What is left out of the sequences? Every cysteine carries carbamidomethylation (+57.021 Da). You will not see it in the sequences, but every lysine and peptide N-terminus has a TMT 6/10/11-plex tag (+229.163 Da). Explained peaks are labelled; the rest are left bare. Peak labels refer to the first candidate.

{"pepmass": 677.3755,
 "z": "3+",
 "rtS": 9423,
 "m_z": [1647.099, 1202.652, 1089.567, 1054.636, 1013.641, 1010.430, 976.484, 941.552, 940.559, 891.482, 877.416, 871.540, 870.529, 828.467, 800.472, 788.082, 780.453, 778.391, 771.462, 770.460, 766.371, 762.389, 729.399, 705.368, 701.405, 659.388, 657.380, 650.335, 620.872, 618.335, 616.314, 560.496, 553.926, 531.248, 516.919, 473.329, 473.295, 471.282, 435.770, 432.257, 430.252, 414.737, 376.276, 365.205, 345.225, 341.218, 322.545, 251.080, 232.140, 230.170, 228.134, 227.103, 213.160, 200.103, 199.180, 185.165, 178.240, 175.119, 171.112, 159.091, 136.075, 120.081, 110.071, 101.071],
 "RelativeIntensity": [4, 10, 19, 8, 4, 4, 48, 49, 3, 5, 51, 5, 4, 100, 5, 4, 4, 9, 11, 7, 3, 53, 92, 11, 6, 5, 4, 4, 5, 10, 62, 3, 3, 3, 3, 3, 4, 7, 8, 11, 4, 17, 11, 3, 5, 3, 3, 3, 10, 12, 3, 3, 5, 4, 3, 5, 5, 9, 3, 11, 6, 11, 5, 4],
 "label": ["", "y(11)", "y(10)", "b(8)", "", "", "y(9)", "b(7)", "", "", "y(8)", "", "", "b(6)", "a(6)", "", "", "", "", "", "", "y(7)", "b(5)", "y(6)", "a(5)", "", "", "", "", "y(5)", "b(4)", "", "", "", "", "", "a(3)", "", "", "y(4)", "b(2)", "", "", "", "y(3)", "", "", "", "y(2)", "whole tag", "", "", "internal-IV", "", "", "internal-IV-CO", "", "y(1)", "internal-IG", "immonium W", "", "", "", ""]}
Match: AEADIVLLVDGSWSIGR 0.99
Modified residues: only the fixed ones
Chemical formula: C88[13C]4H149N22[15N]O28
Monoisotopic mass: 2029.1047 Da
Error: -0.0 ppm
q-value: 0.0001
From protein: Collagen type XII alpha 1 chain (COL12A1, A0ABI7XGY5)
Residues: 1196-1212
Order not shown by the fragments: A1-E2, A3-D4

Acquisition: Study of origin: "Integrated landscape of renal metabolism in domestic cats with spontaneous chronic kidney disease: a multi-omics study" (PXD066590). The sample comes from Felis catus. Experimental condition: material: kidney medulla. The proteins underwent trypsin digestion. The spectra were recorded on Orbitrap Fusion Lumos.